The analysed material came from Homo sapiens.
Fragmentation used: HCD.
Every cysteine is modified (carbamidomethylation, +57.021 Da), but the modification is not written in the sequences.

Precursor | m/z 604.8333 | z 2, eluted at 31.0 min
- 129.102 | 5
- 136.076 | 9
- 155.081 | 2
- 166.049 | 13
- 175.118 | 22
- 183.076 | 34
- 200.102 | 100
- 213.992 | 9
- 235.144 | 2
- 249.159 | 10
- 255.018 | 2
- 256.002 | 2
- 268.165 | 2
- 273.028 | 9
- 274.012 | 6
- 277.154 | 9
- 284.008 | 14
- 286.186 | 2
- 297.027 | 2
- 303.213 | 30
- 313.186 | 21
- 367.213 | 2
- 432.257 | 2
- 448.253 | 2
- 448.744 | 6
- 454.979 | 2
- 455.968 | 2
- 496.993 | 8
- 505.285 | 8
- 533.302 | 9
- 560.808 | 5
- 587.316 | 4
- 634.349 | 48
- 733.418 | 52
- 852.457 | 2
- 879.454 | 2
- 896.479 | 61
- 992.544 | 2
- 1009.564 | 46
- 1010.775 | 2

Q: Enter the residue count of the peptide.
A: Residues: 10.

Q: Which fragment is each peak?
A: 175.12 y(1); 303.21 y(2); 432.26 y(3); 533.30 y(4); 634.35 y(5); 733.42 y(6); 367.21 y(6)++; 896.48 y(7); 448.74 y(7)++; 1009.56 y(8); 505.29 y(8)++; 200.10 b(2); 313.19 b(3); 286.19 y(2)-NH3; 879.45 y(7)-NH3; 992.54 y(8)-NH3; 183.08 b(2)-NH3; 249.16 int IY-CO; 277.15 int IY; 136.08 immonium Y

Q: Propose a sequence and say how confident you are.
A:
#1 AQIYVTTEKR (99%)

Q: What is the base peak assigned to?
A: m/z 200.102: b(2), the first 2 residues (AQ), charge 1+.

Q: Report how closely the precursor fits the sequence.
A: Theory gives m/z 604.8353; the error is then -3.3 ppm.

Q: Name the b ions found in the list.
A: b2 and b3.

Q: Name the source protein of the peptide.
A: Alpha-N-acetylgalactosaminide alpha-2,6-sialyltransferase 3 (ST6GALNAC3, Q8NDV1), residues 183 to 192.